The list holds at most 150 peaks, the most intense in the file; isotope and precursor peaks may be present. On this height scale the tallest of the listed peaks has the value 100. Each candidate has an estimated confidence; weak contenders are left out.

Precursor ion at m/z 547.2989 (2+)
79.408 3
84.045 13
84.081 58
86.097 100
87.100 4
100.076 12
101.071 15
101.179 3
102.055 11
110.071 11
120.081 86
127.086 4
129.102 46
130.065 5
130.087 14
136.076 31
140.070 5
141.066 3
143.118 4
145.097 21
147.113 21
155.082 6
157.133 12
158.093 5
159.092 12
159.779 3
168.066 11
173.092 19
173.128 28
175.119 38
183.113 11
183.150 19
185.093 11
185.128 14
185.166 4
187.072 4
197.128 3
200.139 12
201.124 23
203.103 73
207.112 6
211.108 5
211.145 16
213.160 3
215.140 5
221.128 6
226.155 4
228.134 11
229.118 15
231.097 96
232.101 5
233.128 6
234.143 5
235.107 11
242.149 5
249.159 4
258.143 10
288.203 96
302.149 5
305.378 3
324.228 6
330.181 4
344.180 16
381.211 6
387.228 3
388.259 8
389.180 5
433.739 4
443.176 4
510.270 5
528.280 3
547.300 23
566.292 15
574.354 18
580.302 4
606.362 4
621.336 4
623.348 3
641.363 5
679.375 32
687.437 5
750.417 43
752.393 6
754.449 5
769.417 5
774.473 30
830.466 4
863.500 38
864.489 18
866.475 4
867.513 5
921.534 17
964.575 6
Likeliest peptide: TELALYDIR
P(correct): 0.99
Lower-ranked matches: n/a
Mods: none; Calculated mass: 1092.5815 Da; Mass error: +1.6 ppm; Matched intensity: 48%; Backbone bonds with an ion: 6 of 8; Organism: Verticillium dahliae; Specificity: one end was not made by the enzyme
Ion assignments: 84.05 (imm. E-H2O) | 86.10 (imm. L/I) | 87.10 (imm. L/I isotope) | 102.06 (imm. E) | 136.08 (imm. Y) | 157.13 (LA-CO internal) | 158.09 (y1-NH3) | 175.12 (y1) | 185.13 (LA internal) | 201.12 (DI-CO internal) | 203.10 (a2) | 229.12 (DI internal) | 231.10 (b2) | 232.10 (b2 isotope) | 288.20 (y2) | 344.18 (b3) | 547.30 (precursor++) | 566.29 (y4) | 679.38 (y5) | 750.42 (y6) | 863.50 (y7)

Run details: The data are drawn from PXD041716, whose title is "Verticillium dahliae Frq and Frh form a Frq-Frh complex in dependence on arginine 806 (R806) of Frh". The sample material stems from Verticillium dahliae JR2. The sample: strain: JR2; material: mycelium; medium: simulated xylem medium; time: 2 days; extract: GFP pull-down eluate. The digestion used trypsin. For these measurements the instrument was Q Exactive HF. Fragments with a clear isotope pattern were recalculated as singly charged ions.